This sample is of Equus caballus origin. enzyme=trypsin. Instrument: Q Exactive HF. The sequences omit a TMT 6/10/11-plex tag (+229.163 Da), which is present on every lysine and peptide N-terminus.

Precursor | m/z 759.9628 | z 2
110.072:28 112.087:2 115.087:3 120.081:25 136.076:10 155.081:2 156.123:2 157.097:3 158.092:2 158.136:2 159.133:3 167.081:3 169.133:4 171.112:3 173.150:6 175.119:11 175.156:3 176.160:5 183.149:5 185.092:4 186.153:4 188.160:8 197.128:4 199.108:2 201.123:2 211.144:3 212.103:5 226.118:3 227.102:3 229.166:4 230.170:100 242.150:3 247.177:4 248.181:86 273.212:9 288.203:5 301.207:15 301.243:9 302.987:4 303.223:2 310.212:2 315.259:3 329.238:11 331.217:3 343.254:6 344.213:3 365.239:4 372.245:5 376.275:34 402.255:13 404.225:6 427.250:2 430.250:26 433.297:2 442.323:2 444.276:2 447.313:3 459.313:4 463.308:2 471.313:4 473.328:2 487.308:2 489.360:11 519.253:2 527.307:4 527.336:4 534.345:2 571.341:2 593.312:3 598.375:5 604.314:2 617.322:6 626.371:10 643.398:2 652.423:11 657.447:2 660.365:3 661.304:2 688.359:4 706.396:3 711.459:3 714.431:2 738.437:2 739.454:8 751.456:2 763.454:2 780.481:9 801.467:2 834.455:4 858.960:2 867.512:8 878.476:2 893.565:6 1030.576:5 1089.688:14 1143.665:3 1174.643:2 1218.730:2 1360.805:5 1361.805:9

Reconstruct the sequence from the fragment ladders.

Neutral mass 1517.911 Da (precursor m/z 759.9628, 2+).

y series, read from the C-terminus, starting from water plus a proton (19.018):
y1 376.275: +357.257 = K(+229.16)
y2 489.360: +113.085 = L/I
y3 652.423: +163.063 = Y
y4 780.481: +128.058 = Q
y5 893.565: +113.084 = L/I
y7 1089.688: +196.123 = tentatively P + V, order unknown
y8 1218.730: +129.042 = E
Gap between the last y ion and the whole peptide (MH+): 300.19 = A with the terminal +229.16

b ladder as read from the N-terminus, with a proton (1.007) as the base:
b1 301.207: +300.200 = A with the terminal +229.16
b2 430.250: +129.043 = E
b3 527.307: +97.057 = P
b4 626.371: +99.064 = V
b5 739.454: +113.083 = L/I
b6 867.512: +128.058 = Q
b7 1030.576: +163.064 = Y
b8 1143.665: +113.089 = L/I
Interval from the last b ion to the full peptide (MH+ less H2O): 357.24 = K(+229.16)

The peptide in the match is AEPVIQYLK, at 1517.922 Da by calculation. Caveat: nothing in these steps tells L from I.

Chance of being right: 99%
Labelled peaks: 136.08 -> Imm-Y; 230.17 -> cleaved tag; 273.21 -> a1+; 301.21 -> b1+; 310.21 -> internal-PVI; 376.28 -> y1+; 402.26 -> a2+; 430.25 -> b2+; 489.36 -> y2+; 527.31 -> b3+; 598.38 -> a4+; 626.37 -> b4+; 652.42 -> y3+; 711.46 -> a5+; 739.45 -> b5+; 751.46 -> precursor-NH3++; 763.45 -> y4-NH3+; 780.48 -> y4+; 867.51 -> b6+; 893.57 -> y5+; 1030.58 -> b7+; 1089.69 -> y7+; 1143.67 -> b8+; 1218.73 -> y8+